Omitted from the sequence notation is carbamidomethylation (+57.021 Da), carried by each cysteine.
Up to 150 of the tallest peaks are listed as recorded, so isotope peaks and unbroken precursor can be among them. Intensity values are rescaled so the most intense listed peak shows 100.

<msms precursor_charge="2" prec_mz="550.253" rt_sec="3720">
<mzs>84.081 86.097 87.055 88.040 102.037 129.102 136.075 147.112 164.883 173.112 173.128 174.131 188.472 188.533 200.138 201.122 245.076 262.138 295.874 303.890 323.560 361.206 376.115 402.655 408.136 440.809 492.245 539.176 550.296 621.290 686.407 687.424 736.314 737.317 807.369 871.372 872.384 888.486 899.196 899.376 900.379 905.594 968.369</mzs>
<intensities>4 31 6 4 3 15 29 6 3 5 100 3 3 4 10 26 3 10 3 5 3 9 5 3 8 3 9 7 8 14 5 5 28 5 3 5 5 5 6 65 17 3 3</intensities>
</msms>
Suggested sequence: SLYDEMVDK
Estimated confidence: 99%
Modifications: none | Calculated monoisotopic mass: 1098.4903 Da | Backbone bonds with an ion: 7 of 8 | Observed mass: 1098.491 Da | Termini: one end was not made by the enzyme
Fragment ions: 84.081 = immonium K-NH3; 86.097 = immonium L/I; 88.040 = immonium D; 129.102 = y1-H2O; 136.075 = immonium Y; 147.112 = y1; 173.128 = a2; 174.131 = a2 13C; 201.122 = b2; 245.076 = DE internal; 262.138 = y2; 361.206 = y3; 376.115 = DEM internal; 408.136 = YDE internal; 492.245 = y4; 539.176 = YDEM internal; 621.290 = y5; 736.314 = y6; 737.317 = y6 13C; 899.376 = y7; 900.379 = y7 13C

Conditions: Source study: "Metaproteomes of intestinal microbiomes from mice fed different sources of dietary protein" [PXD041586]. Sample details: strain: C57BL/6J; material: feces; treatment: 20% casein protein diet. Digestion: trypsin. Fragmentation was carried out by HCD, with Q Exactive HF as the instrument.